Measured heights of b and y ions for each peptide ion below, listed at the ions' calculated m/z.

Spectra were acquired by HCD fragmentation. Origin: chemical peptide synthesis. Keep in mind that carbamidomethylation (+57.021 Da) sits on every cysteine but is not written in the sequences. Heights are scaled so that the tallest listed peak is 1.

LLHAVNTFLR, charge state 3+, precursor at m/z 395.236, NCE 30
175.119;0.53 (y1)
218.139;0.06 (y3²⁺)
227.175;0.04 (b2)
288.203;1.00 (y2)
324.695;0.02 (b6²⁺)
364.234;0.34 (b3)
435.271;0.92 (y3)
479.267;0.05 (y8²⁺)
534.340;0.21 (b5)
535.809;0.02 (y9²⁺)
536.319;0.33 (y4)
648.383;0.11 (b6)
650.362;0.13 (y5)
749.430;0.10 (y6)
820.468;0.09 (y7)

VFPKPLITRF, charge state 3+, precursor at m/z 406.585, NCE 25
166.086;0.17 (y1)
247.144;0.11 (b2)
373.732;0.16 (y6²⁺)
423.235;0.06 (y3)
437.779;0.09 (y7²⁺)
486.305;0.32 (y8²⁺)
536.319;0.06 (y4)
559.840;0.19 (y9²⁺)
649.403;0.02 (y5)
682.429;0.01 (b6)
746.456;1.00 (y6)
874.551;0.03 (y7)

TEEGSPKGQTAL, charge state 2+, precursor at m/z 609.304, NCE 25
132.102;0.16 (y1)
203.139;0.26 (y2)
231.098;1.00 (b2)
304.187;0.08 (y3)
360.140;0.28 (b3)
417.162;0.05 (b4)
494.259;0.10 (y10²⁺)
504.194;0.20 (b5)
508.238;0.24 (b10²⁺)
543.757;0.40 (b11²⁺)
558.780;0.02 (y11²⁺)
714.414;0.65 (y7)
729.341;0.03 (b7)
786.363;0.02 (b8)
801.446;0.12 (y8)
858.468;0.55 (y9)
914.421;0.21 (b9)
987.511;0.94 (y10)
1015.469;0.33 (b10)
1086.506;0.22 (b11)

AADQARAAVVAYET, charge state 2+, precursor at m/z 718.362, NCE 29
120.066;0.06 (y1)
143.081;0.02 (b2)
249.108;0.15 (y2)
258.108;0.02 (b3)
342.675;0.01 (b7²⁺)
378.193;0.09 (b8²⁺)
386.167;0.01 (b4)
412.171;0.08 (y3)
427.728;0.34 (b9²⁺)
457.204;0.01 (b5)
477.262;0.46 (b10²⁺)
483.209;0.03 (y4)
490.264;0.01 (y9²⁺)
512.780;0.23 (b11²⁺)
582.277;0.02 (y5)
594.312;0.02 (b12²⁺)
613.305;0.05 (b6)
658.833;0.01 (b13²⁺)
681.345;0.01 (y6)
684.342;0.04 (b7)
755.379;0.18 (b8)
854.448;0.65 (b9)
953.516;0.66 (b10)
979.521;0.01 (y9)
1024.553;1.00 (b11)
1050.558;0.01 (y10)
1178.616;0.01 (y11)
1187.617;0.38 (b12)
1293.643;0.01 (y12)
1316.659;0.03 (b13)

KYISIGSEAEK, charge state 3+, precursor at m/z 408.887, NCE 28
147.113;0.26 (y1)
276.155;0.13 (y2)
282.137;0.09 (y5²⁺)
292.166;0.03 (b2)
310.648;0.02 (y6²⁺)
347.193;0.28 (y3)
367.190;0.01 (y7²⁺)
405.250;0.16 (b3)
476.235;0.23 (y4)
492.282;0.73 (b4)
563.267;0.25 (y5)
605.366;0.09 (b5)
620.289;1.00 (y6)
662.387;0.04 (b6)
733.373;0.03 (y7)
749.419;0.02 (b7)
820.405;0.01 (y8)

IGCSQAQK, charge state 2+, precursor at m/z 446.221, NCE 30
147.113;0.13 (y1)
171.113;0.13 (b2)
275.171;0.07 (y2)
331.143;0.04 (b3)
346.208;0.12 (y3)
361.169;0.07 (y6²⁺)
474.267;0.06 (y4)
561.299;0.23 (y5)
721.330;0.25 (y6)
745.330;0.01 (b7)
778.351;1.00 (y7)

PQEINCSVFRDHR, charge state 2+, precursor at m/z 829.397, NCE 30
175.119;0.03 (y1)
226.119;0.01 (b2)
312.178;0.13 (y2)
355.161;0.01 (b3)
468.245;0.01 (b4)
652.320;0.01 (y10²⁺)
716.841;0.01 (y11²⁺)
829.443;1.00 (y6)
1346.616;0.10 (b11)
1483.675;0.01 (b12)

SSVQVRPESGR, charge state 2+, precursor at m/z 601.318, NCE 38
175.071;0.29 (b2)
175.119;0.41 (y1)
232.140;0.06 (y2)
273.138;0.06 (y5²⁺)
274.140;0.12 (b3)
319.172;0.60 (y3)
351.188;0.05 (y6²⁺)
400.722;0.07 (y7²⁺)
402.198;0.22 (b4)
448.215;0.06 (y4)
464.752;0.04 (y8²⁺)
501.267;0.05 (b5)
514.286;0.09 (y9²⁺)
545.268;1.00 (y5)
557.802;0.04 (y10²⁺)
657.368;0.20 (b6)
701.369;0.02 (y6)
754.421;0.03 (b7)
800.437;0.03 (y7)
883.463;0.26 (b8)
928.496;0.01 (y8)
970.495;0.04 (b9)
1027.517;0.11 (b10)

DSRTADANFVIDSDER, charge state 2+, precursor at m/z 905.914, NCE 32
175.119;0.27 (y1)
304.162;0.82 (y2)
359.167;0.05 (b3)
460.215;0.02 (b4)
489.717;0.03 (b9²⁺)
506.221;0.43 (y4)
531.252;0.14 (b5)
621.247;0.06 (y5)
646.279;0.40 (b6)
717.316;0.05 (b7)
734.332;0.08 (y6)
804.884;0.02 (y14²⁺)
831.359;0.05 (b8)
833.400;0.08 (y7)
848.400;1.00 (y15²⁺)
978.428;0.05 (b9)
980.468;0.06 (y8)
1077.496;0.07 (b10)
1094.511;0.07 (y9)
1165.548;0.34 (y10)
1190.580;0.12 (b11)
1280.575;0.07 (y11)
1305.607;0.29 (b12)
1351.612;0.05 (y12)
1392.639;0.10 (b13)
1452.660;0.08 (y13)
1507.666;0.29 (b14)
1636.708;0.06 (b15)

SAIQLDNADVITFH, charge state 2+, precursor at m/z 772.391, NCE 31
156.077;0.80 (y1)
159.076;0.30 (b2)
272.160;0.61 (b3)
303.145;0.47 (y2)
400.219;0.43 (b4)
404.193;1.00 (y3)
458.730;0.01 (y8²⁺)
513.303;0.12 (b5)
516.243;0.02 (y9²⁺)
517.277;0.56 (y4)
572.785;0.01 (y10²⁺)
616.345;0.29 (y5)
636.815;0.06 (y11²⁺)
731.372;0.28 (y6)
742.373;0.02 (b7)
802.409;0.19 (y7)
813.410;0.05 (b8)
916.452;0.23 (y8)
928.437;0.01 (b9)
1027.505;0.01 (b10)
1031.479;0.60 (y9)
1144.563;0.58 (y10)
1272.622;0.14 (y11)
1385.706;0.02 (y12)

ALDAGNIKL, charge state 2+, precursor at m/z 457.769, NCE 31
132.102;0.04 (y1)
185.128;0.41 (b2)
260.197;0.46 (y2)
300.155;0.20 (b3)
373.281;0.11 (y3)
422.250;0.02 (y8²⁺)
487.324;0.03 (y4)
542.257;0.01 (b6)
544.345;0.17 (y5)
615.382;0.29 (y6)
730.409;1.00 (y7)
843.493;0.07 (y8)

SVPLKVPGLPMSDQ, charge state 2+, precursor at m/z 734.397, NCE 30
147.076;0.61 (y1)
187.108;0.14 (b2)
262.103;0.21 (y2)
284.160;0.05 (b3)
349.135;0.17 (y3)
397.245;0.03 (b4)
480.176;0.04 (y4)
525.340;0.03 (b5)
577.229;1.00 (y5)
592.821;0.01 (y11²⁺)
624.408;0.20 (b6)
641.347;0.64 (y12²⁺)
690.313;0.03 (y6)
747.334;0.02 (y7)
844.387;0.51 (y8)
891.566;0.13 (b9)
943.455;0.08 (y9)
1071.550;0.10 (y10)
1119.659;0.04 (b11)
1184.634;0.04 (y11)
1206.692;0.02 (b12)
1281.687;0.19 (y12)

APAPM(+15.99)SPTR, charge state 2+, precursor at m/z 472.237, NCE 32
169.097;0.53 (b2)
175.119;0.03 (y1)
240.134;0.14 (b3)
276.167;0.01 (y2)
304.147;0.01 (y5²⁺)
337.187;0.01 (b4)
352.673;1.00 (y6²⁺)
373.219;0.05 (y3)
388.192;0.08 (y7²⁺)
436.718;0.23 (y8²⁺)
460.251;0.15 (y4)
484.222;0.01 (b5)
607.287;0.11 (y5)
704.340;0.65 (y6)
775.377;0.29 (y7)
872.429;0.05 (y8)